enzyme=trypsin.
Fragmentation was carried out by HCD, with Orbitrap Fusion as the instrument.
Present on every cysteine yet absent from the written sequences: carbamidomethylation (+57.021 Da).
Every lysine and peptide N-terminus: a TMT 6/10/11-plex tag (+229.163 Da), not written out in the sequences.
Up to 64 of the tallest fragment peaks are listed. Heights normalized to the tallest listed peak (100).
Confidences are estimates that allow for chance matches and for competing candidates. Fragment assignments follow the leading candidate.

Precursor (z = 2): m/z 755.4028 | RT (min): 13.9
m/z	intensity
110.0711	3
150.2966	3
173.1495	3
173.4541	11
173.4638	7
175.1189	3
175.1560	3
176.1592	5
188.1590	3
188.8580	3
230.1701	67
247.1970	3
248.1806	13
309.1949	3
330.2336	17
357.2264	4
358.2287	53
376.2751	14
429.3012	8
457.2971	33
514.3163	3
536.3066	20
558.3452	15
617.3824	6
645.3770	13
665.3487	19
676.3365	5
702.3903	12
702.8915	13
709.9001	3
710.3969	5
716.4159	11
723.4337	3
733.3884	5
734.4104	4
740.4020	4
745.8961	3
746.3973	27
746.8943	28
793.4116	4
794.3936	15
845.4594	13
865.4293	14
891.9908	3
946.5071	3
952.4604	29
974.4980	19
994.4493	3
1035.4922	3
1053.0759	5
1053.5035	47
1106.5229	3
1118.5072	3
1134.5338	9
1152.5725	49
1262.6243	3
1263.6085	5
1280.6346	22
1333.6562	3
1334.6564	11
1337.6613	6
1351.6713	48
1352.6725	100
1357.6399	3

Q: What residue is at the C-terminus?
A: Lysine, written K.

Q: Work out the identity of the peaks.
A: y1 376.28 | y2 536.31 | y3 665.35 | y4 794.39 | y5 865.43 | y6 952.46 | y7 1053.50 | y8 1152.57 | b1 358.23 | b2 457.30 | b3 558.35 | b4 645.38 | b5 716.42 | b6 845.46 | b7 974.50 | b8 1134.53 | y7-H2O 1035.49 | a1 330.23 | a2 429.30 | a4 617.38 | a7 946.51 | precursor-H2O(2+) 746.40 | precursor-NH3(2+) 746.89 | cleaved tag 230.17

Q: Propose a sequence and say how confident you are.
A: QVTSAEECK [secure, 99%]

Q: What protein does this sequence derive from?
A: Transportin-3 (TNPO3, Q9Y5L0), residues 901 to 909.

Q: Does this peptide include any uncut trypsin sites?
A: None were missed.

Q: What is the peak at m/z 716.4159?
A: m/z 716.4159, ion b5, the first 5 residues (QVTSA), charge 1+.